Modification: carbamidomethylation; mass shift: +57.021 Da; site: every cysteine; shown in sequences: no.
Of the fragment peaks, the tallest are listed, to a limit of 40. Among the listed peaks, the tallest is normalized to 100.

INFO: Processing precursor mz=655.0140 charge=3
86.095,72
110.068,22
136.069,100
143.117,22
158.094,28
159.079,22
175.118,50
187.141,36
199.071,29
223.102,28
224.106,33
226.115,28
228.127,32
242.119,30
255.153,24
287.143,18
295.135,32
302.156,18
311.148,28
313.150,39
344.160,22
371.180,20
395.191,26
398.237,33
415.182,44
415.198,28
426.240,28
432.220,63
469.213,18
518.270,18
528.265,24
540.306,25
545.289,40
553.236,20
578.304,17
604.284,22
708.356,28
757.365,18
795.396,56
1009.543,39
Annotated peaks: 86.095 [immonium L/I], 158.094 [y1-NH3], 175.118 [y1], 302.156 [b3], 313.150 [internal-PGSA], 415.198 [y4-NH3], 432.220 [y4], 553.236 [b6-NH3], 708.356 [y6], 795.396 [y7], 1009.543 [y9]
Ranked matches:
#1 GMLNPGSALLTLSYLGAER (0.90)
Chemical formula: C86H143N23O27S | Theoretical neutral mass: 1962.0244 Da | Intensity explained: 34% | Bonds covered: 6 of 18 | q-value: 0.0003 | Observed mass: 1962.020 Da | Residues whose order the peaks leave open: G1-L3, N4-L10, T11-L12, Y14-L15, G16-E18

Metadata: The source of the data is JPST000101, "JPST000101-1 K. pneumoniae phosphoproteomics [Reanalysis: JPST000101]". Sample from Klebsiella pneumoniae. Sample conditions: extract: phosphopeptide enrichment. The protein sample was treated with trypsin for digestion. Measured on TripleTOF 5600.